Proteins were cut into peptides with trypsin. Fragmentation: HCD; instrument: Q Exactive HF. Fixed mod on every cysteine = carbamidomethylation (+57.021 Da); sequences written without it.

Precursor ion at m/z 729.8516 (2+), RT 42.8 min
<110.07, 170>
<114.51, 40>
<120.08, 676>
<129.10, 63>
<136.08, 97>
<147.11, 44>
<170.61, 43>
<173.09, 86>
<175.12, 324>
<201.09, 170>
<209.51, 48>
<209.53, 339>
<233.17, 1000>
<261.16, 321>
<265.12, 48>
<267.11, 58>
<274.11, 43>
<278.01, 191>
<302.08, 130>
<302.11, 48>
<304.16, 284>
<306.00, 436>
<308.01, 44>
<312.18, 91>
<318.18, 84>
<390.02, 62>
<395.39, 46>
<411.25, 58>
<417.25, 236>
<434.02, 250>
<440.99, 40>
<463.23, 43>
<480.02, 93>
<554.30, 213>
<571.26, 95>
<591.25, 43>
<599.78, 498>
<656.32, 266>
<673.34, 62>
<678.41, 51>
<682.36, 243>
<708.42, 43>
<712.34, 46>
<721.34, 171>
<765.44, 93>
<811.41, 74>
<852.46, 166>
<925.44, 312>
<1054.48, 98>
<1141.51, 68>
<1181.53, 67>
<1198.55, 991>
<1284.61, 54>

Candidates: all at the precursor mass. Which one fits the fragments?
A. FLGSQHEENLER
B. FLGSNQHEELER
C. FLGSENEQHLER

C fits best.

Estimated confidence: 0.99
Fragment ions:
110.07: immonium H
120.08: immonium F
175.12: y1
233.17: a2
261.16: b2
304.16: y2
318.18: b3
417.25: y3
463.23: y7(2+)
554.30: y4
571.26: y9(2+)
591.25: y10-NH3(2+)
599.78: y10(2+)
656.32: y11(2+)
682.36: y5
721.34: precursor-NH3(2+)
811.41: y6
925.44: y7
1054.48: y8
1141.51: y9
1181.53: y10-NH3
1198.55: y10